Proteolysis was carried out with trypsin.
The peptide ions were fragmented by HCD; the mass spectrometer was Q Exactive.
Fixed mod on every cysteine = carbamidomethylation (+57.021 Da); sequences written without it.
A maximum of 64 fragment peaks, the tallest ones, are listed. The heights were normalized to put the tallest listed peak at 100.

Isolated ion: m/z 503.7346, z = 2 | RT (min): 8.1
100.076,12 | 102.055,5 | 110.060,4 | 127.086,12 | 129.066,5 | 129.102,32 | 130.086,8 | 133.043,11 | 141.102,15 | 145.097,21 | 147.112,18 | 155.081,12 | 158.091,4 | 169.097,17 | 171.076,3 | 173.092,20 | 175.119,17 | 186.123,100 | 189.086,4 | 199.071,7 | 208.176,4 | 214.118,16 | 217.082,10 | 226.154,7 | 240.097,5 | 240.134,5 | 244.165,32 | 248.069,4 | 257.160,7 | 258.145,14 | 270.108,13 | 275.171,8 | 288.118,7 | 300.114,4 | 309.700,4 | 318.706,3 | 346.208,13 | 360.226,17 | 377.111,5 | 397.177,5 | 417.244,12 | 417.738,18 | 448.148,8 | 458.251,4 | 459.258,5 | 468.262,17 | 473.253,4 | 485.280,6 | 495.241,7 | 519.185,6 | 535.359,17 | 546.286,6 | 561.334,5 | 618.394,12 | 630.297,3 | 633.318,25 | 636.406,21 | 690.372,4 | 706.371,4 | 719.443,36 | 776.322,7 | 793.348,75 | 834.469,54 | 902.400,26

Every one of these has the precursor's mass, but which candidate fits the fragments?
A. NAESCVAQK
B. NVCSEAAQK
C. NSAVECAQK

B, namely NVCSEAAQK.

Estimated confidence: 99%
Fragment ions: 102.055 (imm(E)), 129.102 (y1-H2O), 130.086 (y1-NH3), 133.043 (imm(C(cam))), 147.112 (y1), 186.123 (a2), 214.118 (b2), 257.160 (y2-H2O), 258.145 (y2-NH3), 270.108 (internal-SEA-H2O), 275.171 (y2), 288.118 (internal-SEA), 346.208 (y3), 377.111 (internal-CSE), 397.177 (y7^2+), 417.244 (y4), 448.148 (internal-CSEA), 546.286 (y5), 633.318 (y6), 776.322 (y7-NH3), 793.348 (y7)